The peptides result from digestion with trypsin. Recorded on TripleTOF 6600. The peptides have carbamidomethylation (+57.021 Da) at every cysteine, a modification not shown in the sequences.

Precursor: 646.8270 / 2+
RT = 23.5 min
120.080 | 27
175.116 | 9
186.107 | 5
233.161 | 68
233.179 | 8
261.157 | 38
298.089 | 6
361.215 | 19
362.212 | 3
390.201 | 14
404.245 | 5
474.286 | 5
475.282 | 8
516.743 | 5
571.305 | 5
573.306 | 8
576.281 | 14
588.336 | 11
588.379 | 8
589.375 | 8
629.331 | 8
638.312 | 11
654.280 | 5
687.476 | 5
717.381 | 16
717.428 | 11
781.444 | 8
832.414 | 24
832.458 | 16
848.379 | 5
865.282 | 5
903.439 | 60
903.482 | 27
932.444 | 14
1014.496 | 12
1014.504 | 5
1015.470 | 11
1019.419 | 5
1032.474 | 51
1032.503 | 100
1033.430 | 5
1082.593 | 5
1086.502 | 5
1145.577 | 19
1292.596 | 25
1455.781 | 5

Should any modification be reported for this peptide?
No, nothing to report.

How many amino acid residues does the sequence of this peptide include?
The peptide has 11 residues.

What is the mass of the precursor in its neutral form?
It is 1291.639 Da, since (m/z − 1.00728) × 2 gives that value.

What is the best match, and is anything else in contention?
  FLEADENLSVR [99%]

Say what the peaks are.
175.116	y1
361.215	y3
474.286	y4
588.336	y5
717.381	y6
832.414	y7
903.439	y8
1032.503	y9
516.743	y9^2
1145.577	y10
573.306	y10^2
261.157	b2
390.201	b3
576.281	b5
932.444	b8
1019.419	b9
571.305	y5-NH3
1014.496	y9-H2O
1015.470	y9-NH3
233.161	a2
362.212	a3
638.312	precursor-NH3^2
120.080	immonium F

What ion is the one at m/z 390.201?
The identity of the m/z 390.201 peak is b3: the first 3 residues (FLE), charge 1+.

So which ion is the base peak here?
For m/z 1032.503, the assignment is y9: the last 9 residues (EADENLSVR), charge 1+.

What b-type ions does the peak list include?
b2, b3, b5, b8 and b9.